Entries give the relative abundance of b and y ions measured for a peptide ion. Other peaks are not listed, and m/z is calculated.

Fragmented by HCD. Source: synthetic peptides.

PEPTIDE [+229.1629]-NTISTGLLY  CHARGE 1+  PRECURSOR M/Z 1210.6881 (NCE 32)
295.165 10 y2
344.213 210 b1
445.261 579 b2
558.345 579 b3
645.377 480 b4
746.425 310 b5
803.446 829 b6
916.530 999 b7
1029.614 549 b8

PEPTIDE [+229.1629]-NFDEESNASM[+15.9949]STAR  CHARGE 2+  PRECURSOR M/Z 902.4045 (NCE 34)
175.119 300 y1
246.156 100 y2
344.213 440 b1
347.204 120 y3
434.236 130 y4
491.282 280 b2
581.271 20 y5
606.308 999 b3
668.303 30 y6
735.351 250 b4
739.340 30 y7
853.383 70 y8
864.394 320 b5
940.415 90 y9
951.426 110 b6
1065.469 130 b7
1069.458 50 y10
1136.506 140 b8
1198.500 130 y11
1223.538 60 b9
1313.527 30 y12
1460.596 30 y13

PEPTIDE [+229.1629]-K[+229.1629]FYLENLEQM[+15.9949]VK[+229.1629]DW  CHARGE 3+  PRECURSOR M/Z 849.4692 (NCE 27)
205.097 10 y1
294.218 20 b1^2+
320.124 30 y2
367.752 60 b2^2+
449.284 150 b3^2+
462.247 20 y5^2+
505.826 150 b4^2+
526.276 90 y6^2+
570.347 330 b5^2+
587.428 30 b1
590.797 20 y7^2+
627.368 519 b6^2+
647.339 30 y8^2+
677.382 370 y3
683.910 729 b7^2+
704.361 30 y9^2+
748.432 999 b8^2+
776.450 320 y4
812.461 659 b9^2+
885.979 330 b10^2+
897.560 20 b3
923.486 170 y5
935.513 200 b11^2+
1010.644 20 b4
1051.544 190 y6
1139.687 50 b5
1180.587 150 y7
1253.729 50 b6
1293.671 20 y8
1366.813 30 b7
1407.714 30 y9

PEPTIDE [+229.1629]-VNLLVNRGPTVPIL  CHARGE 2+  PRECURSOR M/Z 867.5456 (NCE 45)
245.186 150 y2
329.239 609 b1
342.239 230 y3
443.282 999 b2
519.835 100 b7^2+
548.345 30 b8^2+
556.366 919 b3
596.872 20 b9^2+
647.396 80 b10^2+
669.450 839 b4
696.429 30 y7
696.930 10 b11^2+
768.518 330 b5
852.530 40 y8
882.561 140 b6
966.573 30 y9
1038.662 20 b7
1065.641 60 y10
1095.684 10 b8
1178.726 50 y11
1291.810 30 y12
1293.784 20 b10
1392.852 10 b11
1405.853 40 y13

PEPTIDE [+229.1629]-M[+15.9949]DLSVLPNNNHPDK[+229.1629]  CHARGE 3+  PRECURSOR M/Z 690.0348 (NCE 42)
294.681 60 y3^2+
363.211 40 y4^2+
376.276 689 y1
377.206 20 b1
491.303 180 y2
492.233 70 b2
534.275 10 y7^2+
582.802 70 y8^2+
588.355 999 y3
605.317 50 b3
692.349 140 b4
725.414 40 y4
791.417 120 b5
904.501 60 b6
1164.596 30 y8

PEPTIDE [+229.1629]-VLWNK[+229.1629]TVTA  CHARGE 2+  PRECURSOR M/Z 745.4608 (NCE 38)
191.103 50 y2
329.239 999 b1
442.323 639 b2
550.355 380 b5^2+
600.879 779 b6^2+
628.402 270 b3
650.413 599 b7^2+
700.937 270 b8^2+
742.445 160 b4
748.477 150 y5
862.520 210 y6
1048.599 240 y7
1099.703 10 b5
1161.683 270 y8
1200.750 20 b6

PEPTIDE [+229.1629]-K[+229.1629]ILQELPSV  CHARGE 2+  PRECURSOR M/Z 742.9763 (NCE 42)
118.086 10 y1
205.118 140 y2
302.171 280 y3
415.255 20 y4
471.331 719 b4^2+
535.852 999 b5^2+
587.428 240 b1
592.394 120 b6^2+
700.512 130 b2
813.596 120 b3
941.655 180 b4
1070.697 190 b5
1183.781 20 b6

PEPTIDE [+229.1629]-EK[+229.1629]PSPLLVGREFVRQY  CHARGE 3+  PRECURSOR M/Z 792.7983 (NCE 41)
182.081 140 y1
310.140 70 y2
358.739 360 b2^2+
359.213 759 b1
407.265 80 b3^2+
450.781 579 b4^2+
466.241 110 y3
499.308 100 b5^2+
555.850 999 b6^2+
565.309 120 y4
577.309 40 y9^2+
612.392 539 b7^2+
661.926 210 b8^2+
690.437 150 b9^2+
712.378 210 y5
716.471 210 b2
738.920 40 y12^2+
768.487 50 b10^2+
830.962 120 y14^2+
841.420 140 y6
900.555 80 b4
956.077 100 b13^2+
1009.591 80 y15^2+
1223.776 40 b7

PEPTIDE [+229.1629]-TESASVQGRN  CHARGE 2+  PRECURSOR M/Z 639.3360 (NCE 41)
331.218 129 b1
460.260 193 b2
547.292 258 b3
573.310 274 y5
618.330 387 b4
705.362 999 b5
804.430 387 b6
818.411 322 y8
932.489 193 b7
947.454 210 y9
989.510 177 b8

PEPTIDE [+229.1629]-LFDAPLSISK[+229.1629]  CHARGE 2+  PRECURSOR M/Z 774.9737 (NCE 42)
343.254 460 b1
376.276 230 y1
463.308 350 y2
490.323 170 b2
576.392 110 y3
605.350 999 b3
663.424 160 y4
676.387 250 b4
773.440 60 b5
776.508 40 y5
873.561 200 y6
886.524 50 b6
944.598 110 y7
973.556 60 b7
1059.625 20 y8
1086.640 10 b8
1173.672 10 b9
1206.693 20 y9

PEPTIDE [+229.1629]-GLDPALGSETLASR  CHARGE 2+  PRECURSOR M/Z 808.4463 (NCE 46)
175.119 360 y1
262.151 80 y2
287.192 500 b1
333.188 70 y3
400.276 240 b2
446.272 60 y4
515.303 999 b3
547.320 140 y5
612.355 80 b4
676.362 20 y6
683.393 390 b5
763.394 20 y7
796.477 60 b6
820.416 50 y8
853.498 40 b7
933.500 20 y9
940.530 20 b8
1004.537 20 y10
1069.573 20 b9
1101.590 250 y11

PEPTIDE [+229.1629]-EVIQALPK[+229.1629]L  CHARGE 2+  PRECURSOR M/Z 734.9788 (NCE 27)
359.213 280 b1
458.281 390 b2
571.365 330 b3
586.413 999 y3
669.431 320 b8^2+
699.424 220 b4
699.497 120 y4
770.461 250 b5
883.545 529 b6
898.592 230 y6
1011.676 190 y7
1110.745 90 y8

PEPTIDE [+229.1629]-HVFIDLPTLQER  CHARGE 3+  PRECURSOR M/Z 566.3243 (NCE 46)
175.119 270 y1
184.118 50 b1^2+
233.652 50 b2^2+
304.162 40 y2
307.187 40 b3^2+
367.229 999 b1
372.206 20 y6^2+
421.242 50 b5^2+
432.220 80 y3
466.298 769 b2
486.261 30 y8^2+
545.304 150 y4
613.366 350 b3
646.352 230 y5
743.405 370 y6
841.477 200 b5
856.489 60 y7
971.516 30 y8